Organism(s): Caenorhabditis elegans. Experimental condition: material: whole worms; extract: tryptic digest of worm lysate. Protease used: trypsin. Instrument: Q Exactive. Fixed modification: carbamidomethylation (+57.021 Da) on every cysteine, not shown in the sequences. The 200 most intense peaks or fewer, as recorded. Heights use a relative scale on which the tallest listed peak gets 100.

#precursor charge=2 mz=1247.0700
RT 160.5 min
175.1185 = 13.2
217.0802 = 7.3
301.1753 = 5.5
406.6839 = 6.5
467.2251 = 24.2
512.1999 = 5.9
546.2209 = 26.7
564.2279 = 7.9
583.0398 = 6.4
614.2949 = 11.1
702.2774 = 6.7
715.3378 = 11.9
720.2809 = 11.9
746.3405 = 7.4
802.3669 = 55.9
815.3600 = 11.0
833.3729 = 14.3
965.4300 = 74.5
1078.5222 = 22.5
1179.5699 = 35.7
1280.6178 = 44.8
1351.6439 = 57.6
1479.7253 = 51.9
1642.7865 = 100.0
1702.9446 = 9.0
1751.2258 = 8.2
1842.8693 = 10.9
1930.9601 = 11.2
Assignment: EFADTSSIYQATTLYSTFYER (99%)
Modified residues: none
Formula: C113H161N25O39
Error: -5.2 ppm
Backbone bonds with an ion: 14 of 20
Protein: Aspartyl aminopeptidase (dnpp-1, Q19087)
Residues: 441-461
Protein's organism: Caenorhabditis elegans
Precursor neutral mass: 2492.125 Da
Order not shown by the fragments: E1-T5, S7-I8, Y19-E20
Ions assigned: 175.1185 y1; 217.0802 internal DT; 467.2251 y3; 546.2209 b5-H2O; 564.2279 b5; 614.2949 y4; 715.3378 y5; 720.2809 b7-H2O; 802.3669 y6; 833.3729 b8-H2O; 965.4300 y7; 1078.5222 y8; 1179.5699 y9; 1280.6178 y10; 1351.6439 y11; 1479.7253 y12; 1642.7865 y13; 1842.8693 y15